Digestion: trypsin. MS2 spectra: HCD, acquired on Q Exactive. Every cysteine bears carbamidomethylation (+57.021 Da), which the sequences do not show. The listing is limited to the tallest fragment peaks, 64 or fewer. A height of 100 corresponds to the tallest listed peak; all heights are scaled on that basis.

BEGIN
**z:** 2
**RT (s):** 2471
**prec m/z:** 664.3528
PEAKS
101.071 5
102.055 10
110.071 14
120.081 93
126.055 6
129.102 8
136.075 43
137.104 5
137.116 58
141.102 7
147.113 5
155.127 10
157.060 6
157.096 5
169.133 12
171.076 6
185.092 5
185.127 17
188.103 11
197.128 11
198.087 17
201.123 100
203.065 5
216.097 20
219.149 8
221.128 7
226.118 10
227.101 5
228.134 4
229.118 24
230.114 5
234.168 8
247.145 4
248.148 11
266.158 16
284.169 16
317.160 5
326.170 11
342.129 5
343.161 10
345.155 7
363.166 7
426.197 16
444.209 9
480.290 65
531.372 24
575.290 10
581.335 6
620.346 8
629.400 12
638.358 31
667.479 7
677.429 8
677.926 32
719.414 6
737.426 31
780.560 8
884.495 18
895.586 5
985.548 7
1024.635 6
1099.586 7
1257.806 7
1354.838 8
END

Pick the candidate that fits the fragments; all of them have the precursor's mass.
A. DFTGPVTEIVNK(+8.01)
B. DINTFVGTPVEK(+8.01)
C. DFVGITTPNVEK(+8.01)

Best fit: B

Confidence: 99%
Annotated peaks: 155.127 y1, 284.169 y2, 480.290 y4, 581.335 y5, 638.358 y6, 737.426 y7, 884.495 y8, 985.548 y9, 1099.586 y10, 229.118 b2, 343.161 b3, 444.209 b4, 137.116 y1-H2O, 266.158 y2-H2O, 620.346 y6-H2O, 719.414 y7-H2O, 426.197 b4-H2O, 201.123 a2, 129.102 internal VG-CO, 157.096 internal VG, 169.133 internal PV-CO, 188.103 internal NT-CO, 197.128 internal PV, 198.087 internal NT-H2O, 216.097 internal NT, 219.149 internal FV-CO, 228.134 internal IN, 247.145 internal FV, 326.170 internal PVE, 345.155 internal NTF-H2O, 363.166 internal NTF, 102.055 imm E, 120.081 imm F